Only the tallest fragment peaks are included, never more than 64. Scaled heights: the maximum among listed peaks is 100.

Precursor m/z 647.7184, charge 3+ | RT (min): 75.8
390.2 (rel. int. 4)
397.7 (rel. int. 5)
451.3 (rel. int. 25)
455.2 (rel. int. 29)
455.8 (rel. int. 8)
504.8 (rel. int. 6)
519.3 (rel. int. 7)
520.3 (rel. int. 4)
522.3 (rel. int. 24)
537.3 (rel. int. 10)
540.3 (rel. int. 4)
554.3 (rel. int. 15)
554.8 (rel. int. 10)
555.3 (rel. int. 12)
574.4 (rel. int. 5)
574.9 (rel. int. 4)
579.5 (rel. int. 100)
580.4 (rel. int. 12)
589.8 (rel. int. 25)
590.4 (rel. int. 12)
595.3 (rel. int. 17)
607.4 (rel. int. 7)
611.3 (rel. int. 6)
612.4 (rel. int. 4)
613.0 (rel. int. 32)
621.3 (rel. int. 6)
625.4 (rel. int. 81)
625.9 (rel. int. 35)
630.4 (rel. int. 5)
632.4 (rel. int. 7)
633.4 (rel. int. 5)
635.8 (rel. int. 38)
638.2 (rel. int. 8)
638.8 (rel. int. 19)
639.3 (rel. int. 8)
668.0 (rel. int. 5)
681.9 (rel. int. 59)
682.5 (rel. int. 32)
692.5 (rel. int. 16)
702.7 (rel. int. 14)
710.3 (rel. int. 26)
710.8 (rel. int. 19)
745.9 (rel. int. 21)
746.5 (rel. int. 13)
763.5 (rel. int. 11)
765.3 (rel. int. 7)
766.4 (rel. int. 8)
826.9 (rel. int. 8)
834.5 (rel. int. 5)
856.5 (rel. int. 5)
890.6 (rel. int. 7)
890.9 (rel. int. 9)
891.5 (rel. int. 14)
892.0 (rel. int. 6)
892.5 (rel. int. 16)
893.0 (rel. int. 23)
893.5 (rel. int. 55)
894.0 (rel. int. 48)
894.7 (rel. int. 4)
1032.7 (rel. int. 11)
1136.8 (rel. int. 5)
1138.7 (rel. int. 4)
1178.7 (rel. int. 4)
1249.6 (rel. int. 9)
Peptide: (tmtpro)-AFRDDVVAAIGAK(tmtpro)
Estimated confidence: 0.99
Chemical formula: C75[13C]14H147N19[15N]4O24
Calculated mass: 1940.1340 Da
Precursor error: -0.3 ppm
Bonds covered: 9 of 12
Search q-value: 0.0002
Protein match: Sulfurtransferase (KY5_3789c, A0A291QBE7)
Protein's organism: Streptomyces formicae
Order not fixed by the main ion series: A1-D4
Peak identities: 451.3: y1 | 455.2: b5^2+ | 504.8: b6^2+ | 522.3: y2 | 554.3: b7^2+ | 574.4: y9^2+ | 579.5: y3 | 580.4: y3 isotope | 589.8: b8^2+ | 625.4: b9^2+ | 681.9: b10^2+ | 692.5: y4 | 710.8: b11^2+ | 745.9: b12^2+ | 763.5: y5 | 766.4: a4 | 834.5: y6 | 891.5: b5-H2O | 892.5: b5-NH3 | 1032.7: y8 | 1178.7: b8 | 1249.6: b9

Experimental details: The analysed material came from Streptomyces formicae. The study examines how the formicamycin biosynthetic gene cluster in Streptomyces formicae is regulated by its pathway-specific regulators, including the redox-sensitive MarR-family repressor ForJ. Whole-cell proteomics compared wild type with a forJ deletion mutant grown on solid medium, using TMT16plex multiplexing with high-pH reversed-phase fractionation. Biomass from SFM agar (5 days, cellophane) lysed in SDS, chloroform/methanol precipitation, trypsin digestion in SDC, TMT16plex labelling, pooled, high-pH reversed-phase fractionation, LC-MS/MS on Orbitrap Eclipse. Recorded for this sample: material: whole-cell biomass; medium: SFM agar; time: 5 days growth. The peptides come from proteins digested with trypsin. The instrument in this experiment was Orbitrap Eclipse; ions were fragmented by CID. Fragment tolerance: 0.5 m/z.